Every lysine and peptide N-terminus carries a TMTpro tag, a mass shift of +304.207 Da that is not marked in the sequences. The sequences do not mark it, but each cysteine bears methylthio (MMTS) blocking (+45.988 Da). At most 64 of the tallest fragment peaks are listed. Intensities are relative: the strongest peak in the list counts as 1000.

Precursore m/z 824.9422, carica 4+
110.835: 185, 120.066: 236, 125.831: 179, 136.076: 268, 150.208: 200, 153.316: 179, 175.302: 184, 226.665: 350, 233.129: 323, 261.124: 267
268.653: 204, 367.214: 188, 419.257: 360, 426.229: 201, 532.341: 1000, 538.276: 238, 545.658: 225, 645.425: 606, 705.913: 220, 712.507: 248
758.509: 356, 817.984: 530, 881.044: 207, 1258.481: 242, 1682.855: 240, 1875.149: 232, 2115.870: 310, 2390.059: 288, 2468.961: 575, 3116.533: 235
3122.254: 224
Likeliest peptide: NIILEEGKEILVGDVGQTVDDPYAT (prob. 0.90)
Chemical formula: C134[13C]14H240N30[15N]4O49 | Error: -8.7 ppm | Bonds covered: 6 of 24 | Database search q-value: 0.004 | Taxon: Homo sapiens | Observed mass: 3295.740 Da | Peptide ends: one end was not made by the enzyme | Order not fixed by the main ion series: E5-E9, I10-A24
Fragment ions:
m/z 532.341: b2
m/z 645.425: b3
m/z 817.984: b9++
m/z 419.257: b1
m/z 758.509: b4
m/z 136.076: Y immonium
m/z 120.066: y1

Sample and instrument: The material is from Homo sapiens. Experimental condition: strain: LNCaP; material: nuclear lysate. Protease: trypsin. These are HCD spectra acquired on Orbitrap Exploris 480.